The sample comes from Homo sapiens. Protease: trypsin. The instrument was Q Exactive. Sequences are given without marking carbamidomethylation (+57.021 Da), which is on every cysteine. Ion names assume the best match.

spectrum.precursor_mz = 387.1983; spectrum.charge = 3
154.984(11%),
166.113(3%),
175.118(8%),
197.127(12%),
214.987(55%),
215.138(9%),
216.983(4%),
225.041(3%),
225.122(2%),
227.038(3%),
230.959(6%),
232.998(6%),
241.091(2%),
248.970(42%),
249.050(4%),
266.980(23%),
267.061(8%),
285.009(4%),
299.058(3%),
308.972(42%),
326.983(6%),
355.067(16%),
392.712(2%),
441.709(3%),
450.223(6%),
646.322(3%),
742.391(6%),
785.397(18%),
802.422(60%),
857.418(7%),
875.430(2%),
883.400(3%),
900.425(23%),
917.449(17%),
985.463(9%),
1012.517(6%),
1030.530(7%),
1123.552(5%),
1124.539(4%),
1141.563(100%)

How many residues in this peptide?
It has 9 residues.

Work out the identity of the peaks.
[(175.118, "y1 +R"), (166.113, "y2²⁺ +R"), (802.422, "y6"), (917.449, "y7 +D"), (1030.530, "y8 +L"), (985.463, "b8"), (785.397, "y6-NH3"), (392.712, "y6-H2O²⁺"), (900.425, "y7-NH3"), (450.223, "y7-H2O²⁺"), (1012.517, "y8-H2O"), (225.122, "b2-H2O"), (215.138, "a2")]

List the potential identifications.
ELDGERERR
P(correct): 99%

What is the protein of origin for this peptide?
Tropomyosin alpha-4 chain (TPM4, P67936), residues 34 to 42.

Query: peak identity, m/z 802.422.
It is y6 at m/z 802.422: the last 6 residues (GERERR), charge 1+.